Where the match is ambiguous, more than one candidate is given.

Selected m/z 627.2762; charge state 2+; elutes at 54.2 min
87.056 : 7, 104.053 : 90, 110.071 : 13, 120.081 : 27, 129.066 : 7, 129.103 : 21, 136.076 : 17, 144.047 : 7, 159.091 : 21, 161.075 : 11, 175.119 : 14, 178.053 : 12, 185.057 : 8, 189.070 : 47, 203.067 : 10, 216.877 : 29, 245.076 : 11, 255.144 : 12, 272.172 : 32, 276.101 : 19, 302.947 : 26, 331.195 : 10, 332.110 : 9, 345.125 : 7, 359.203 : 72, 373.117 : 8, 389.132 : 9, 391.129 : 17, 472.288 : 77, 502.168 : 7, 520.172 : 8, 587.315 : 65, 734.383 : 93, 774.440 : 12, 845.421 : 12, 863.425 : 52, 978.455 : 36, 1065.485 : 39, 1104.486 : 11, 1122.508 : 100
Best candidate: MGSDEFDISPR
Match probability: 0.99
Other possibilities: none
Elemental formula: C52H80N14O20S
Precursor mass error: -1.2 ppm
Share of listed intensity explained: 82%
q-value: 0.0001
From protein: MAX gene-associated protein (MGA, Q8IWI9)
Species: Homo sapiens
Annotated peaks: Imm-M 104.053 | Imm-F 120.081 | a2 161.075 | y1 175.119 | internal-SD-H2O 185.057 | b2 189.070 | internal-SD 203.067 | internal-DE 245.076 | y2-NH3 255.144 | y2 272.172 | b3 276.101 | internal-SDE 332.110 | y3 359.203 | b4-H2O 373.117 | internal-GSDE 389.132 | b4 391.129 | y4 472.288 | b5 520.172 | y5 587.315 | y6 734.383 | y7-H2O 845.421 | y7 863.425 | y8 978.455 | y9 1065.485 | y10-H2O 1104.486 | y10 1122.508

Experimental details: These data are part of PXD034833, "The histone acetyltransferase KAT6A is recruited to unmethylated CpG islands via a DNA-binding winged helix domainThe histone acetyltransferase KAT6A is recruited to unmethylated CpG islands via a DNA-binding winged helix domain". Biological source: Homo sapiens. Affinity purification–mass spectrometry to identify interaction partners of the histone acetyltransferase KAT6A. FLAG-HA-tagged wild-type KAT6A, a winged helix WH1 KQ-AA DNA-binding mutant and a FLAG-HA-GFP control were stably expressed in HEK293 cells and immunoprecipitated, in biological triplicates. Recorded for this sample: strain: HEK293; material: cells; extract: FLAG immunoprecipitation. enzyme=trypsin. MS2 spectra: HCD, acquired on Q Exactive HF.